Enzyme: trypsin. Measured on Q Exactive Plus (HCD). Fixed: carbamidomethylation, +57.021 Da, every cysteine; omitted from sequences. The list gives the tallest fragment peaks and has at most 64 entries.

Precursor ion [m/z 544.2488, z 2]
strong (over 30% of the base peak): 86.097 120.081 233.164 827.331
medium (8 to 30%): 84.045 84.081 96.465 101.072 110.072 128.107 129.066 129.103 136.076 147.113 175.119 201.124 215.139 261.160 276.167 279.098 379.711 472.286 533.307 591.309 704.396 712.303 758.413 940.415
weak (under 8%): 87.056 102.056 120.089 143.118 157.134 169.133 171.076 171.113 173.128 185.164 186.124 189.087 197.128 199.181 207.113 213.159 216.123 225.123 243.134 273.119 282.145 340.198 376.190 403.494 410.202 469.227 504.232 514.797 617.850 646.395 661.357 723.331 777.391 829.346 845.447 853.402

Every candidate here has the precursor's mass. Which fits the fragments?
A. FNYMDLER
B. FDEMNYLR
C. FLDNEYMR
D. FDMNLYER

The answer is C.

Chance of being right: 95%
Ion assignments: 175.12 [y1] | 469.23 [y3] | 712.30 [y5] | 827.33 [y6] | 940.42 [y7] | 261.16 [b2] | 376.19 [b3] | 233.16 [a2] | 84.05 [imm(E-18)] | 86.10 [imm(L/I)] | 87.06 [imm(N)] | 102.06 [imm(E)] | 120.08 [imm(F)] | 136.08 [imm(Y)]